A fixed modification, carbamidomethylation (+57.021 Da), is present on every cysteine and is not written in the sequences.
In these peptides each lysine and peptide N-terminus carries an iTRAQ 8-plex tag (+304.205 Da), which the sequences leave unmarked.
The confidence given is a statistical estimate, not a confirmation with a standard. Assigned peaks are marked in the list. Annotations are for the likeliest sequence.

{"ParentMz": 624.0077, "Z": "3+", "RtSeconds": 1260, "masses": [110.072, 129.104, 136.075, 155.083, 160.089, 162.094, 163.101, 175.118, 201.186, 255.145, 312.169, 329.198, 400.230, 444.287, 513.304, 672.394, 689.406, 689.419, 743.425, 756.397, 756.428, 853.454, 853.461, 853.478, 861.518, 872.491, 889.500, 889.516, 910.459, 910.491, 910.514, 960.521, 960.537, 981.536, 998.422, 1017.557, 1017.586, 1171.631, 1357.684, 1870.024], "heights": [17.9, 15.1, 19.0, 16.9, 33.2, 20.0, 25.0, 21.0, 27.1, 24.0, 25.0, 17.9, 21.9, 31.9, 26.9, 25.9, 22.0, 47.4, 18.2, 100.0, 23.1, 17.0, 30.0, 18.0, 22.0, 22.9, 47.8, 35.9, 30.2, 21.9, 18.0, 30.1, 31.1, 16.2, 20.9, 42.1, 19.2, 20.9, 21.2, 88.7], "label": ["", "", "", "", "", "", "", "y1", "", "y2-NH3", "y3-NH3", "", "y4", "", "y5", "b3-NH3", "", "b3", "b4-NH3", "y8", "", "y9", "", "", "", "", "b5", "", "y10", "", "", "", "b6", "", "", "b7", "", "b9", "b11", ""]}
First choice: RLDAEAGPGGELAGPR
Confidence in the match: high, 99%
Molecular formula: C72[13C]7H132N25[15N]O26 | Monoisotopic mass: 1869.0011 Da | Precursor mass error: +0.1 ppm | Backbone bonds with an ion: 9 of 15 | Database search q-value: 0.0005 | Organism: Felis catus | Measured neutral mass: 1869.001 Da

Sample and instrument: This one is from Felis catus. Recorded for this sample: time: 7 days post-infection. Protein cleavage by trypsin. The mass spectrometer was TripleTOF 5600.